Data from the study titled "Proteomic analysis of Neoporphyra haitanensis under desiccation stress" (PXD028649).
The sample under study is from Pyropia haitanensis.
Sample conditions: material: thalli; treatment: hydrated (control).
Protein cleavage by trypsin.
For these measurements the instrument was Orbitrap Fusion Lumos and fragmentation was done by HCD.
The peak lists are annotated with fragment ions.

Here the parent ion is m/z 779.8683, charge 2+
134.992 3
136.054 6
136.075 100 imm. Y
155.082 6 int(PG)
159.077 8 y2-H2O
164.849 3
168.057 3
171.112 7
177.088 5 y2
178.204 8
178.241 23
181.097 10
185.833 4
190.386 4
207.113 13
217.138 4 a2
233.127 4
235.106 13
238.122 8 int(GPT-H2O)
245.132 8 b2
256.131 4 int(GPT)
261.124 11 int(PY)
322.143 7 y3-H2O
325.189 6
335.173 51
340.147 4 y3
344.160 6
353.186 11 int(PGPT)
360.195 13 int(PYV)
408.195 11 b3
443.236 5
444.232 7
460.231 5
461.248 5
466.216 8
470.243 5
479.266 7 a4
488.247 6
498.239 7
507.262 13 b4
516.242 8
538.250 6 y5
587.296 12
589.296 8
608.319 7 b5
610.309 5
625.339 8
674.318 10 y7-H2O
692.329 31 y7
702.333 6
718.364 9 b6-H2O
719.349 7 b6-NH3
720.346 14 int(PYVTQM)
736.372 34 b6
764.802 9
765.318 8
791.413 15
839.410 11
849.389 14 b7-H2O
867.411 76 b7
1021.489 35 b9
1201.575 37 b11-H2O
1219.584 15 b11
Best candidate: FPYVTQMPGPTYAS
Conf.: almost certain
Modified residues: none; Molecular formula: C73H103N15O21S; Calculated mass: 1557.7174 Da; Source protein: C-phycocyanin alpha chain (cpcA, Q1XDA9); Neutral mass: 1557.722 Da; Residues the ladder does not order: F1-P2, P8-G9, P10-T11, A13-S14